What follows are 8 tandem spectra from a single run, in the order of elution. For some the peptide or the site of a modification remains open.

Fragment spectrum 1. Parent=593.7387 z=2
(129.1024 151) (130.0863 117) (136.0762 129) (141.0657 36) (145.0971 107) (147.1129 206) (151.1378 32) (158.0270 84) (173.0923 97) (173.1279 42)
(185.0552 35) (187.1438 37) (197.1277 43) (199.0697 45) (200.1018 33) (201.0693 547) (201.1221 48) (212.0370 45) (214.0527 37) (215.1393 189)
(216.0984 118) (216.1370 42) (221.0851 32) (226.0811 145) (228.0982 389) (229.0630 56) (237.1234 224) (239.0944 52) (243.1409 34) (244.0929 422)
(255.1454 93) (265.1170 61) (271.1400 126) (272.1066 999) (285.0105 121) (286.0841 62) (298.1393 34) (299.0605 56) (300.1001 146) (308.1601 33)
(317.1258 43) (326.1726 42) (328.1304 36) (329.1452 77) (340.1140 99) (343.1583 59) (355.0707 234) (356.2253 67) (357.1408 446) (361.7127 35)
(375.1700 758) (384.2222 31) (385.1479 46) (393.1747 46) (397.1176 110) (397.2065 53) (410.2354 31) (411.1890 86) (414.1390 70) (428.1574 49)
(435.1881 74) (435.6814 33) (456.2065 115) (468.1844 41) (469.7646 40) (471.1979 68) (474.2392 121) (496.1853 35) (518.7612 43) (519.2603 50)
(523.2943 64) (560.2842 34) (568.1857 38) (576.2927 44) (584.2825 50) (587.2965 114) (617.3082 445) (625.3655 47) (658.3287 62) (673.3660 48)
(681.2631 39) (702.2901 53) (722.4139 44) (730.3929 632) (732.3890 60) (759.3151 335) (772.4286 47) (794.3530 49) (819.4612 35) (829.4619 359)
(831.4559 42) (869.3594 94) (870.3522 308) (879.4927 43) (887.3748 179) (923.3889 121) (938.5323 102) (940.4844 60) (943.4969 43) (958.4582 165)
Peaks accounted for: {"129.1024": "y1-H2O", "130.0863": "y1-NH3", "147.1129": "y1", "201.0693": "a1", "272.1066": "a2", "300.1001": "b2", "375.1700": "y2", "428.1574": "b3", "435.6814": "y6-NH3²⁺", "471.1979": "y7-NH3²⁺", "474.2392": "y3", "702.2901": "y4", "759.3151": "y5", "870.3522": "y6-NH3", "887.3748": "y6"}
Shortlist:
1) C[+125.0477]AQGC[+125.0477]VC[+125.0477]K | 90%
Measured neutral mass: 1185.463 Da

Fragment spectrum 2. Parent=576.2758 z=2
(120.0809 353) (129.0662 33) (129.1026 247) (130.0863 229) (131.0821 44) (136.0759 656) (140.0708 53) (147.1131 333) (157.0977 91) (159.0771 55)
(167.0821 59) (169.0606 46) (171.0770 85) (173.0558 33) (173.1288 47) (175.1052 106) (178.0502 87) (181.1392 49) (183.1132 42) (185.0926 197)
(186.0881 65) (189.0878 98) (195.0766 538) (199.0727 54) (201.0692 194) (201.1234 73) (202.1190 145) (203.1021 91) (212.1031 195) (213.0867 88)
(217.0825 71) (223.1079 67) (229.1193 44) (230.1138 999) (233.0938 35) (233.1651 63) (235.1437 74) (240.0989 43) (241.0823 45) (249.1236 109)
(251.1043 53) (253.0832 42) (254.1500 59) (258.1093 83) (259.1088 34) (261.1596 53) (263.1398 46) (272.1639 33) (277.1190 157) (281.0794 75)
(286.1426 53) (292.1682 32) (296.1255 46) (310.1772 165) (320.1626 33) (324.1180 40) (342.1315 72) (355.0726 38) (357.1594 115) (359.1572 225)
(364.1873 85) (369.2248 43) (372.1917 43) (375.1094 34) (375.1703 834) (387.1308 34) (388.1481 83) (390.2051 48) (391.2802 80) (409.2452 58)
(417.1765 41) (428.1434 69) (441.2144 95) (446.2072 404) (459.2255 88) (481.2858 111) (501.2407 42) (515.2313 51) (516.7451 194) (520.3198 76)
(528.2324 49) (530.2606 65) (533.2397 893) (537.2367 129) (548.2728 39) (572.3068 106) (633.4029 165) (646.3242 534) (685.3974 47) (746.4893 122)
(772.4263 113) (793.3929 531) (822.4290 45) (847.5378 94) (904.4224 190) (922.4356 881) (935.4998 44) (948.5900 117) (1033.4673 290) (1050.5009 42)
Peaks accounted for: {"120.0809": "F immonium", "129.1026": "y1-H2O", "130.0863": "y1-NH3", "131.0821": "internal SA-CO", "147.1131": "y1", "159.0771": "internal SA", "173.1288": "internal LS-CO", "183.1132": "internal LS-H2O", "201.1234": "internal LS", "202.1190": "a2", "212.1031": "b2-H2O", "213.0867": "b2-NH3", "230.1138": "b2", "233.1651": "internal FL-CO", "240.0989": "internal QE-H2O", "249.1236": "internal EF-CO", "258.1093": "internal QE", "259.1088": "internal EF-H2O", "261.1596": "internal FL", "277.1190": "internal EF", "342.1315": "b3-NH3", "357.1594": "y2-H2O", "359.1572": "b3", "372.1917": "internal EFL-H2O", "375.1703": "y2", "387.1308": "internal SAC[+125.0477]", "390.2051": "internal EFL", "446.2072": "y3", "515.2313": "y4-H2O", "516.7451": "y8-H2O²⁺", "533.2397": "y4", "646.3242": "y5", "793.3929": "y6", "904.4224": "y7-H2O", "922.4356": "y7", "1033.4673": "y8-NH3", "1050.5009": "y8"}
Shortlist:
1) TQEFLSAC[+125.0477]K | 90%
Protein match: Syntaxin-5 (STX5, Q13190)
Position in protein: 61-69
Measured neutral mass: 1150.537 Da
Probably co-isolated: ESYSIYVYK [z=2] - b2 217.0825, y2 310.1772, y3 409.2452, y4 572.3068, y5 685.3974, y6 772.4263

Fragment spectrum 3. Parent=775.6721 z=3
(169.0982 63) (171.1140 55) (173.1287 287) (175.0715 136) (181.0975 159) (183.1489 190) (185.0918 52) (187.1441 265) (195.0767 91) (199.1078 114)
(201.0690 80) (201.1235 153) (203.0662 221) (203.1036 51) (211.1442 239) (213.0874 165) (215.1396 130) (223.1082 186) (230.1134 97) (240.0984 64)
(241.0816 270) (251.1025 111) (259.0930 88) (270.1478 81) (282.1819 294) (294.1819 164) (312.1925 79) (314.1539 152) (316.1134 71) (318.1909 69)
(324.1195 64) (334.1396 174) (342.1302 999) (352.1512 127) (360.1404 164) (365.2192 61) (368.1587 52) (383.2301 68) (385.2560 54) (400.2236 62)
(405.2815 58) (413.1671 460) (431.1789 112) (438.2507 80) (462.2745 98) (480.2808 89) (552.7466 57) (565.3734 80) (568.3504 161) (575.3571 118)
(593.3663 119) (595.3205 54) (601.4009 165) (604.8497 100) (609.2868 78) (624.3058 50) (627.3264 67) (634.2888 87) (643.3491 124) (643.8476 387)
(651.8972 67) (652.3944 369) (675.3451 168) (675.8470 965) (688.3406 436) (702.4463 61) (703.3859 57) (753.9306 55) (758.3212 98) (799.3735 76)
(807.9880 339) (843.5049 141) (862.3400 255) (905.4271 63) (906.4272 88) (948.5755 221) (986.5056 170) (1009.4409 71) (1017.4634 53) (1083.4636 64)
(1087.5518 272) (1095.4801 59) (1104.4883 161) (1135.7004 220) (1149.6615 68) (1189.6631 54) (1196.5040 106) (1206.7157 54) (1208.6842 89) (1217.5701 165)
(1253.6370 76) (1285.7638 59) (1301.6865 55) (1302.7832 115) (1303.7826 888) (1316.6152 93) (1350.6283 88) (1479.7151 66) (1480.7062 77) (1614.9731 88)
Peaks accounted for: {"175.0715": "a2", "203.0662": "b2", "552.7466": "y7²⁺", "609.2868": "y8²⁺", "634.2888": "y5", "862.3400": "y6", "1104.4883": "y7", "1217.5701": "y8", "1316.6152": "y9", "1479.7151": "y10", "1480.7062": "y10 iso1"}
Shortlist:
1) SDEEEQQYVIK[+114.0429]C[+125.0477]GTC[+125.0477]TK | 60%
2) SDEEEQQYVIKC[+125.0477]GTC[+125.0477]TK[+114.0429] | 30%
Positional isomers that this scan does not fully resolve.
Protein match: E3 SUMO-protein ligase ZNF451 (ZNF451, Q9Y4E5)
Position in protein: 780-796
Measured neutral mass: 2323.994 Da

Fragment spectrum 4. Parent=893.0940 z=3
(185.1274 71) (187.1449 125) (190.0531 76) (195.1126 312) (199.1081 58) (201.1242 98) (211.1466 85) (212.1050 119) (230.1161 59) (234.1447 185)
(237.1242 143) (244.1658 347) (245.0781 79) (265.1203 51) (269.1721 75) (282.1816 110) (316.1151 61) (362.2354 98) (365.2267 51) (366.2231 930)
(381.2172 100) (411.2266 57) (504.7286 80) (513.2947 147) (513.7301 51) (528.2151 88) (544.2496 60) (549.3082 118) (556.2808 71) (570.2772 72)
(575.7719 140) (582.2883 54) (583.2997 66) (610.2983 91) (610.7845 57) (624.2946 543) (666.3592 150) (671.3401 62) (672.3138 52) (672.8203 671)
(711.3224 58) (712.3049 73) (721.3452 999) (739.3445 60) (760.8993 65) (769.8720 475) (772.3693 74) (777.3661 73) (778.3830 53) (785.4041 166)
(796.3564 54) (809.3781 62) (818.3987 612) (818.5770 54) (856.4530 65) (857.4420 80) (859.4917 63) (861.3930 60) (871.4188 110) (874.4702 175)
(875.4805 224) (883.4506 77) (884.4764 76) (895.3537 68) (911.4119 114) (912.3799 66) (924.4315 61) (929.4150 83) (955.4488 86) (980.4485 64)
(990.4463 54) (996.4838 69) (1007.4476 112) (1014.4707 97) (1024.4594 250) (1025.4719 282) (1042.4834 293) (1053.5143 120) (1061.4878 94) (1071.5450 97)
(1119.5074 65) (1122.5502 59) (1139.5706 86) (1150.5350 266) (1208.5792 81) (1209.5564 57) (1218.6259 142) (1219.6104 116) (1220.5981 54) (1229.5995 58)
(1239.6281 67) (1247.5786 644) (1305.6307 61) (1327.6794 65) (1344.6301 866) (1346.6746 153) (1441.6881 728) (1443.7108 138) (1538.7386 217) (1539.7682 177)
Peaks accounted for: {"185.1274": "internal AL", "195.1126": "internal PP", "211.1466": "internal LP", "230.1161": "a2", "234.1447": "y2", "245.0781": "internal DE", "282.1816": "internal ALP", "316.1151": "internal DEA", "381.2172": "y3", "411.2266": "internal EALP", "549.3082": "y5", "570.2772": "b9²⁺", "575.7719": "y9²⁺", "624.2946": "y10²⁺", "672.8203": "y11²⁺", "721.3452": "y12²⁺", "769.8720": "y13²⁺", "777.3661": "y6", "818.3987": "y14²⁺", "912.3799": "b7-NH3", "924.4315": "y7", "1024.4594": "b8-H2O", "1025.4719": "b8-NH3", "1042.4834": "b8", "1150.5350": "y9", "1247.5786": "y10", "1344.6301": "y11", "1441.6881": "y12", "1538.7386": "y13"}
Shortlist:
1) QENK[+114.0429]DEALPPPPPPEFC[+125.0477]PAFSK | 90%
Protein match: E3 ubiquitin-protein ligase UBR1 (UBR1, Q8IWV7)
Position in protein: 856-877
Measured neutral mass: 2676.260 Da

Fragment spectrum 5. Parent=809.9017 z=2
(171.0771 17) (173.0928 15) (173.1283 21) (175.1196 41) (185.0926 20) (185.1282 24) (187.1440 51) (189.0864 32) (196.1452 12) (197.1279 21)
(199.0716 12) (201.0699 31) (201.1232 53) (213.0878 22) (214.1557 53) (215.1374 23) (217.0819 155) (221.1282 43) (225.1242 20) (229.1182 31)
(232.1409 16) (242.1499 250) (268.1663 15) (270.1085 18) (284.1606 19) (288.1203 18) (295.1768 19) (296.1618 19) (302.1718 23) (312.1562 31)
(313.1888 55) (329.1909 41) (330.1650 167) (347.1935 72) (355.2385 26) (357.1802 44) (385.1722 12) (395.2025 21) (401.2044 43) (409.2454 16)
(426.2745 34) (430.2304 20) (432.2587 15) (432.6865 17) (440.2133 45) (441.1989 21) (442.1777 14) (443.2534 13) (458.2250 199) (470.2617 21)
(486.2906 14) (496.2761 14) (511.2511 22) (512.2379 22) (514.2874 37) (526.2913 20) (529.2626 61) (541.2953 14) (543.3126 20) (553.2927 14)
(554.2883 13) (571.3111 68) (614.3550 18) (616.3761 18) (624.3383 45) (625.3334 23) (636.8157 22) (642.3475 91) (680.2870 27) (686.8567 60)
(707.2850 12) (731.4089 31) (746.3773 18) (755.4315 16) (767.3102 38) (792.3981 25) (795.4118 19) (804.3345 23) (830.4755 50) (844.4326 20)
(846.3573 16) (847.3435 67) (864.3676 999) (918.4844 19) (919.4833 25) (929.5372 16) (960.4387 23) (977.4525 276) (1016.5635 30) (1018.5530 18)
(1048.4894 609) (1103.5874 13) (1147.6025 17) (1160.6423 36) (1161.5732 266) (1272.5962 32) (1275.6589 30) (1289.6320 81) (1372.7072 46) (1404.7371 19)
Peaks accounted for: {"175.1196": "y1", "185.0926": "internal PS", "185.1282": "internal IA", "189.0864": "a2", "199.0716": "b2-H2O", "201.1232": "internal DI-CO", "214.1557": "internal IQ-CO", "217.0819": "b2", "229.1182": "internal DI", "232.1409": "y2", "242.1499": "internal IQ", "302.1718": "a3", "312.1562": "b3-H2O", "313.1888": "internal QIA", "330.1650": "b3", "357.1802": "internal DIQ", "395.2025": "y3", "426.2745": "internal IQIA", "430.2304": "a4", "432.6865": "y7²⁺", "440.2133": "b4-H2O", "441.1989": "b4-NH3", "458.2250": "b4", "470.2617": "internal DIQI", "543.3126": "a5", "553.2927": "b5-H2O", "554.2883": "b5-NH3", "571.3111": "b5", "614.3550": "a6", "624.3383": "b6-H2O", "642.3475": "b6", "680.2870": "y5", "755.4315": "b7", "767.3102": "y6", "846.3573": "y7-H2O", "847.3435": "y7-NH3", "864.3676": "y7", "977.4525": "y8", "1048.4894": "y9", "1161.5732": "y10", "1272.5962": "y11-NH3", "1289.6320": "y11"}
Shortlist:
1) TDIQIALPSGC[+125.0477]YGR | 90%
Protein match: Deoxyuridine 5'-triphosphate nucleotidohydrolase, mitochondrial (DUT, P33316)
Position in protein: 156-169
Measured neutral mass: 1617.789 Da

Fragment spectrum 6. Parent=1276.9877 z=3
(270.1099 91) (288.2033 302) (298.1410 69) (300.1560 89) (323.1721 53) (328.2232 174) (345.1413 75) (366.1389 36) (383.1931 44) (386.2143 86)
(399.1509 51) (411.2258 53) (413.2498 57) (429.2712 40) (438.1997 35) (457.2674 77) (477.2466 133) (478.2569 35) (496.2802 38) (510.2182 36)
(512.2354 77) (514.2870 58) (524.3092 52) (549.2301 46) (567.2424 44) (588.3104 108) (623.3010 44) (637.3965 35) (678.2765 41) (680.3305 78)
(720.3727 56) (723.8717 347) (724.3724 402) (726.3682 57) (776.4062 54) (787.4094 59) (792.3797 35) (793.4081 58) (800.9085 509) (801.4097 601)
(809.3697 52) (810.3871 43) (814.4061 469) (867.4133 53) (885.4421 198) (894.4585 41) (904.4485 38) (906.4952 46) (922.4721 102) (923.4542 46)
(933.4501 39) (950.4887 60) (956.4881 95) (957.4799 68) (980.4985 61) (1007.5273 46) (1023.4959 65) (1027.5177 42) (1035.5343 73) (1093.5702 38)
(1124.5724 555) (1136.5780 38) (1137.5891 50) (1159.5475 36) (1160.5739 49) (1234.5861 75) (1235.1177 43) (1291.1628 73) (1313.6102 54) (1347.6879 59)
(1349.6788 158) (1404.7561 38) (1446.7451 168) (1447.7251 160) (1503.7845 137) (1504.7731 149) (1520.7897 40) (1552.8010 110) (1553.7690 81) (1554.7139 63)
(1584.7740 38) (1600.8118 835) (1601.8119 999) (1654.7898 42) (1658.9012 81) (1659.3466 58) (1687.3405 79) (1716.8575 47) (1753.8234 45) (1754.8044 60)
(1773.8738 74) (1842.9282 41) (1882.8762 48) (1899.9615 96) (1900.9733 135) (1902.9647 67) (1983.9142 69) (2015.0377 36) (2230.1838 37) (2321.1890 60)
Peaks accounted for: {"270.1099": "internal GPD", "288.2033": "y2", "298.1410": "internal PAE", "300.1560": "internal LEG", "323.1721": "internal PPQ", "328.2232": "b3", "399.1509": "internal EGPD", "411.2258": "internal PAEL", "413.2498": "internal LGK[GG]", "429.2712": "a4", "457.2674": "b4", "477.2466": "internal PGPPQ", "496.2802": "b5-H2O", "510.2182": "internal PDPAE", "514.2870": "b5", "524.3092": "internal PAELL", "588.3104": "y5", "623.3010": "internal PDPAEL", "637.3965": "internal PAELLL", "723.8717": "y14²⁺", "724.3724": "y14²⁺ iso1", "726.3682": "b7", "800.9085": "y16²⁺", "801.4097": "y16²⁺ iso1", "814.4061": "y7", "885.4421": "y8", "894.4585": "b9", "950.4887": "y18²⁺", "956.4881": "y9", "1023.4959": "b10", "1027.5177": "y10", "1124.5724": "y11", "1136.5780": "b11", "1137.5891": "b11 iso1", "1349.6788": "y13", "1446.7451": "y14", "1600.8118": "y16", "1601.8119": "y16 iso1", "1899.9615": "y18", "1900.9733": "y18 iso1"}
Shortlist:
1) TLLEGPDPAELLLM[Oxidation]GSYLGK[GG]PGPPQPAAAPEGQDLR | 99%
Elemental formula: C169H270N44O55S
Theoretical neutral mass: 3827.9404 Da
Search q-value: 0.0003
Protein match: Nuclear envelope pore membrane protein POM 121 (POM121, Q96HA1)
Position in protein: 124-159
Measured neutral mass: 3827.941 Da

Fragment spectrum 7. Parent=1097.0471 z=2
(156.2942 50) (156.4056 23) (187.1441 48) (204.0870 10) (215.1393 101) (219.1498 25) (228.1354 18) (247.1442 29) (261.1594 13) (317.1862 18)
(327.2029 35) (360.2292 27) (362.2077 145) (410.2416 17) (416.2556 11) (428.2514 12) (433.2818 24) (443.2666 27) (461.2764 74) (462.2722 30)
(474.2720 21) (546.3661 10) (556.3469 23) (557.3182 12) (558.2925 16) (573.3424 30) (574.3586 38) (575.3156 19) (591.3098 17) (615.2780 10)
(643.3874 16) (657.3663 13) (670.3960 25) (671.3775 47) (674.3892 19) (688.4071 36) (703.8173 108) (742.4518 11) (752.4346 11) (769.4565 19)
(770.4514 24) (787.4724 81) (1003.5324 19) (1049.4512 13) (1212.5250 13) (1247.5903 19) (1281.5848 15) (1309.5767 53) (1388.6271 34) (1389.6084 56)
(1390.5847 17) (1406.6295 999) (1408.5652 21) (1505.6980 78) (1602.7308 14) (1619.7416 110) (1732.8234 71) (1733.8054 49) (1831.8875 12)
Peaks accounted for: {"187.1441": "a2", "215.1393": "b2", "219.1498": "internal FV-CO", "228.1354": "internal LN", "247.1442": "internal FV", "261.1594": "internal LF", "327.2029": "internal VLN", "360.2292": "internal LFV", "362.2077": "b3", "433.2818": "a4", "443.2666": "b4-H2O", "461.2764": "b4", "462.2722": "y4", "474.2720": "internal FVLN", "546.3661": "a5", "556.3469": "b5-H2O", "574.3586": "b5", "591.3098": "y5", "670.3960": "b6-H2O", "671.3775": "b6-NH3", "688.4071": "b6", "703.8173": "y11²⁺", "769.4565": "b7-H2O", "770.4514": "b7-NH3", "787.4724": "b7", "1049.4512": "y8", "1212.5250": "y9", "1309.5767": "y10", "1388.6271": "y11-H2O", "1389.6084": "y11-NH3", "1406.6295": "y11", "1505.6980": "y12", "1619.7416": "y13", "1732.8234": "y14", "1831.8875": "y15"}
Shortlist:
1) TLFVLNVPPYC[+125.0477]TEESLSR | 90%
Protein match: Ribosomal RNA-processing protein 7 homolog A (RRP7A, Q9Y3A4)
Position in protein: 60-77
Measured neutral mass: 2192.080 Da

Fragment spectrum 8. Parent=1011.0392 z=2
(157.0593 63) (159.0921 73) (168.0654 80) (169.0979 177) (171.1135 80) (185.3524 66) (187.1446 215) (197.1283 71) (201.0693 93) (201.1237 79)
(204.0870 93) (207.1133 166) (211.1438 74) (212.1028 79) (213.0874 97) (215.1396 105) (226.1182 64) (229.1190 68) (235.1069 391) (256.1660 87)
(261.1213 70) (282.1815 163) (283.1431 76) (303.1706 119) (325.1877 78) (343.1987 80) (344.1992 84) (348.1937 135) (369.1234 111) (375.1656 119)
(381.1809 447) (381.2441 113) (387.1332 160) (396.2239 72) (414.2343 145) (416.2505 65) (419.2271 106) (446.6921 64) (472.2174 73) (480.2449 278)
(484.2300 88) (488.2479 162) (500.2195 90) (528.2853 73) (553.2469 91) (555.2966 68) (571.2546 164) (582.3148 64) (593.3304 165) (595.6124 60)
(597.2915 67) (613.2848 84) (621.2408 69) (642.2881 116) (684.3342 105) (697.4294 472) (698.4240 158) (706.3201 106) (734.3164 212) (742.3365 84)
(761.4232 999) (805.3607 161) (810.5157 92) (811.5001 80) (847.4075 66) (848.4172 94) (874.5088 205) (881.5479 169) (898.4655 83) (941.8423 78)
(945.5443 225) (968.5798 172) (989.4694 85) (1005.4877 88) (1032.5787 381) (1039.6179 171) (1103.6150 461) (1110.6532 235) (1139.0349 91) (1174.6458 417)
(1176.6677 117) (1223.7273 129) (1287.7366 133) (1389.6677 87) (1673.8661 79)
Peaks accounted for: {"207.1133": "a2", "235.1069": "b2", "256.1660": "internal ALA", "282.1815": "internal ALP", "343.1987": "internal SALA", "348.1937": "b3", "369.1234": "internal C[+125.0477]SA-H2O", "381.1809": "y3", "387.1332": "internal C[+125.0477]SA", "416.2505": "y4-CH4SO", "480.2449": "y4", "500.2195": "internal AIC[+125.0477]S", "528.2853": "internal PALVM[+15.9949]", "593.3304": "y5", "697.4294": "y7-CH4SO", "706.3201": "a6", "734.3164": "b6", "761.4232": "y7", "847.4075": "b7", "874.5088": "y8", "881.5479": "y9-CH4SO", "945.5443": "y9", "968.5798": "y10-CH4SO", "989.4694": "b9", "1032.5787": "y10", "1039.6179": "y11-CH4SO", "1103.6150": "y11", "1110.6532": "y12-CH4SO", "1174.6458": "y12", "1287.7366": "y13", "1673.8661": "y16"}
Shortlist:
1) YAIC[+125.0477]SALAASALPALVM[+15.9949]SK | 90%
Protein match: Large ribosomal subunit protein uL4 (RPL4, P36578)
Position in protein: 122-140
Measured neutral mass: 2020.064 Da

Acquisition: The sample was prepared from Homo sapiens. Experimental condition: strain: HAP1; material: cells; dose: 5 µM; time: 4 hours; extract: diGly (ubiquitin remnant) peptide enrichment. Proteins were subjected to digestion with trypsin. Acquisition details: instrument Q Exactive Plus, fragmentation HCD.